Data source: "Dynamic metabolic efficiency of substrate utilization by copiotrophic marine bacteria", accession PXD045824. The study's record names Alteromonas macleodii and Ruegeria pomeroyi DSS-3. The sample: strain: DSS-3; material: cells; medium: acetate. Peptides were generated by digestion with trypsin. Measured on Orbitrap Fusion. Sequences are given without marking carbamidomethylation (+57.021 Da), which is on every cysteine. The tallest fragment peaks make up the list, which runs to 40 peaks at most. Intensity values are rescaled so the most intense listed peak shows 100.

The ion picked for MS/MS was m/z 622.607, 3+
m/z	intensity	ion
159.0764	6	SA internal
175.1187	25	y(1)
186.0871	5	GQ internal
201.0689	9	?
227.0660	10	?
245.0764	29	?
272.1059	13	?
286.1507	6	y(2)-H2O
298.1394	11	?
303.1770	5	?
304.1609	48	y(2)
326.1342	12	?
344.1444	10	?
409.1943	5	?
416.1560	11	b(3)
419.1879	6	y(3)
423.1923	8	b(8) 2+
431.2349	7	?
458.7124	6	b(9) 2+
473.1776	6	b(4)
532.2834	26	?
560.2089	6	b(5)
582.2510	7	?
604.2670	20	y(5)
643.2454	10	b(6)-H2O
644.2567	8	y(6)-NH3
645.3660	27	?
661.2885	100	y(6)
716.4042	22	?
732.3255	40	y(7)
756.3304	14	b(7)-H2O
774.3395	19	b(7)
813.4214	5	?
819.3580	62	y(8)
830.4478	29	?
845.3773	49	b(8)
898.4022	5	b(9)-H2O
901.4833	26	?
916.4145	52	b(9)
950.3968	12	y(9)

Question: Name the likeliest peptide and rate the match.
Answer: DYHGSTLAAMSAGGQDER
Confidence: 99%
Apparently also in the isolation window: EDVANALTQQR (2+), giving b(2) 245.0764, y(2) 303.1770, b(3) 344.1444, y(3) 431.2349, y(4) 532.2834, y(5) 645.3660, y(6) 716.4042, y(7) 830.4478, y(8) 901.4833